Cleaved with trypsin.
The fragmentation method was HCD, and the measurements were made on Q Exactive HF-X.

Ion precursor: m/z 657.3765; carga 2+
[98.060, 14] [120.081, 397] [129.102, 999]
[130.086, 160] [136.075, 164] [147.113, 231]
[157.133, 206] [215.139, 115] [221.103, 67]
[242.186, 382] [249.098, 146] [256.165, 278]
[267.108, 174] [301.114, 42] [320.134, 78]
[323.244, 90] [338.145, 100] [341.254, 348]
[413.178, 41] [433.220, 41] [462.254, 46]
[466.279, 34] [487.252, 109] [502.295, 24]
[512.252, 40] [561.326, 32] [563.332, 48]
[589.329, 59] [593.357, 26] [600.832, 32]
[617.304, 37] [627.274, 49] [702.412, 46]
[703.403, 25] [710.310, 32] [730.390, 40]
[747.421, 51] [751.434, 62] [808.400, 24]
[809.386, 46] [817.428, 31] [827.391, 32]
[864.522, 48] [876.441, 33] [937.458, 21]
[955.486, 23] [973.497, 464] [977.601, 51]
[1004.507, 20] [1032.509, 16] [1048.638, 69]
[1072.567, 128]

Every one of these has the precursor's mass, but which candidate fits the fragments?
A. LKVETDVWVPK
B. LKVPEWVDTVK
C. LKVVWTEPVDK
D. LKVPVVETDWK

Option B: LKVPEWVDTVK.

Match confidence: confident
Peak labels: y(1)-H2O+ 129.102; y(1)-NH3+ 130.086; y(1)+ 147.113; b(2)+ 242.186; b(3)-H2O+ 323.244; b(3)+ 341.254; int. PEW 413.178; y(4)+ 462.254; y(8)++ 487.252; int. VPEW 512.252; y(5)+ 561.326; y(10)++ 600.832; int. PEWVD 627.274; y(7)+ 876.441; y(8)-H2O+ 955.486; y(8)+ 973.497; y(9)+ 1072.567
Looks chimeric with: EHALLAYTLGVK, charge 2, m/z 657.87; its peaks: b(2)+ 267.108; b(3)+ 338.145; y(7)+ 751.434; y(8)+ 864.522; y(9)+ 977.601; y(10)+ 1048.638